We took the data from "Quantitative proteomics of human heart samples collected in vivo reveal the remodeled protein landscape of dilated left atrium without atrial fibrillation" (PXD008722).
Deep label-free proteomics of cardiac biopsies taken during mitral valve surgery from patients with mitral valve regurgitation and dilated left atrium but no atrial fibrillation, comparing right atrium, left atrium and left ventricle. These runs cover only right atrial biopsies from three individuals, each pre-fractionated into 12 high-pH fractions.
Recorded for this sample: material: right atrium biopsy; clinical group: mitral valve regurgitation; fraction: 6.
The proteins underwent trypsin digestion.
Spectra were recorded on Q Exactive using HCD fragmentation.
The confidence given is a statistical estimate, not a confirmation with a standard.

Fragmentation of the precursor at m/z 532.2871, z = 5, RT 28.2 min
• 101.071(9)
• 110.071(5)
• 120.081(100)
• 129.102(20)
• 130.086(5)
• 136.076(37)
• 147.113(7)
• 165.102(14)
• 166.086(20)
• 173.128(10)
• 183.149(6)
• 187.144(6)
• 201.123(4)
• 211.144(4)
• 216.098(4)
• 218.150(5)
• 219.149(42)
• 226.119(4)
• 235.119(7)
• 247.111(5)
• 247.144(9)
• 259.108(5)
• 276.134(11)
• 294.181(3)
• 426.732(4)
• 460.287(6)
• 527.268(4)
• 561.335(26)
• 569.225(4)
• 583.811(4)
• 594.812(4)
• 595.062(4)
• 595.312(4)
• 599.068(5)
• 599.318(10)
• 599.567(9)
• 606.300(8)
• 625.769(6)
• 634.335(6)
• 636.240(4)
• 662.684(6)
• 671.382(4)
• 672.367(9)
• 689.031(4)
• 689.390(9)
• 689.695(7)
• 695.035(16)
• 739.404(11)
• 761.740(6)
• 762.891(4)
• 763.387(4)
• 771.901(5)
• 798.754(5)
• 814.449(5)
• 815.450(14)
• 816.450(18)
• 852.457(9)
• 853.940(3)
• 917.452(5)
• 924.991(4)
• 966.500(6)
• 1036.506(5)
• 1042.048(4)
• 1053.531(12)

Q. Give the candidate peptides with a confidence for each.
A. VFQSLPHENKPLTLSNYQTNKAK - near certain

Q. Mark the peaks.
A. {"147.113": "y1", "218.150": "y2", "460.287": "y4", "561.335": "y5", "689.390": "y6", "852.457": "y7", "426.732": "y7++", "966.500": "y8", "1053.531": "y9", "527.268": "y9++", "583.811": "y10++", "634.335": "y11++", "739.404": "y13++", "924.991": "y16++", "662.684": "y17+++", "1042.048": "y18++", "695.035": "y18+++", "761.740": "y20+++", "247.144": "b2", "672.367": "b6", "129.102": "y1-H2O", "130.086": "y1-NH3", "201.123": "y2-NH3", "671.382": "y6-H2O", "1036.506": "y9-NH3", "219.149": "a2", "183.149": "LP-CO internal", "211.144": "LP internal", "216.098": "QS internal", "235.119": "PH internal", "276.134": "FQ internal", "606.300": "PHENK internal", "101.071": "imm(Q)", "110.071": "imm(H)", "120.081": "imm(F)", "136.076": "imm(Y)"}